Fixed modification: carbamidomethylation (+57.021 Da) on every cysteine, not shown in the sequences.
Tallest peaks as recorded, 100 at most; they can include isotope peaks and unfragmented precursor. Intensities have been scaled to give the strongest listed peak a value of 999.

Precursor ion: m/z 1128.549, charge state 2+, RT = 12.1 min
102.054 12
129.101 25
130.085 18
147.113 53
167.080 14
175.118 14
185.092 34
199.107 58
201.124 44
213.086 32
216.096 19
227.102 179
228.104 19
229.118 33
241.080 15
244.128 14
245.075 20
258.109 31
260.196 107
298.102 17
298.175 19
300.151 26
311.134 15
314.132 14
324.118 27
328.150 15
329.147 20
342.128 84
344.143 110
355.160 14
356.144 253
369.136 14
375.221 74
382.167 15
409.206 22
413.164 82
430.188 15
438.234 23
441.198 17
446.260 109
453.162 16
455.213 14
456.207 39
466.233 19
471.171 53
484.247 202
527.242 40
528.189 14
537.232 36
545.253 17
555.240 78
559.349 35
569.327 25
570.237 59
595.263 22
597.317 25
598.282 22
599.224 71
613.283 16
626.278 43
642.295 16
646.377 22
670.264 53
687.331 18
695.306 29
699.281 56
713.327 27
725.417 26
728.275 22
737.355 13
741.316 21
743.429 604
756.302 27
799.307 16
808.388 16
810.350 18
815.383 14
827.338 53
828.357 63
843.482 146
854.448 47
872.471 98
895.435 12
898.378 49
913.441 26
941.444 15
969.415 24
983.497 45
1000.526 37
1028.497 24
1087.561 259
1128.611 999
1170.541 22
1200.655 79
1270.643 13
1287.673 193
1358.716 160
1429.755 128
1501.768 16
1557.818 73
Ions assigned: {"102.054": "Imm-E", "129.101": "y1-H2O", "130.085": "y1-NH3", "147.113": "y1", "167.080": "int. PS-H2O", "185.092": "int. PS", "199.107": "int. PE-CO", "201.124": "a2", "213.086": "int. DP", "216.096": "int. SQ", "227.102": "int. PE", "228.104": "int. PE iso1", "229.118": "b2", "245.075": "int. ED", "258.109": "int. QE", "260.196": "y2", "298.175": "int. PSL", "314.132": "int. EPS", "324.118": "int. EDP-H2O", "329.147": "int. EGAA", "342.128": "int. EDP", "344.143": "b3", "355.160": "int. QEP", "356.144": "int. PEE", "375.221": "y3", "413.164": "int. PEEG", "441.198": "b4", "446.260": "y4", "471.171": "int. EDPE", "555.240": "int. PEEGAA", "559.349": "y5", "570.237": "b5", "646.377": "y6", "699.281": "b6", "725.417": "y7-H2O", "743.429": "y7", "756.302": "b7", "827.338": "b8", "872.471": "y8", "898.378": "b9", "969.415": "b10", "983.497": "y9-NH3", "1000.526": "y9", "1087.561": "y10", "1200.655": "y11", "1270.643": "y12-NH3", "1287.673": "y12", "1358.716": "y13", "1429.755": "y14", "1557.818": "y16"}
Putative IDs:
- VEDPEEGAAASISQEPSLADIK (prob. 99%)
Mods: none; Theoretical neutral mass: 2255.0805 Da; Intensity explained: 60%; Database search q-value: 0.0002; Residues whose order the peaks leave open: V1-E2

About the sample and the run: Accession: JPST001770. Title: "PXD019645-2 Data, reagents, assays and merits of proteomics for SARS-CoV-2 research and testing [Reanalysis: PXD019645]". Enzymatic digestion was performed using trypsin. The mass spectrometer was Orbitrap Fusion Lumos.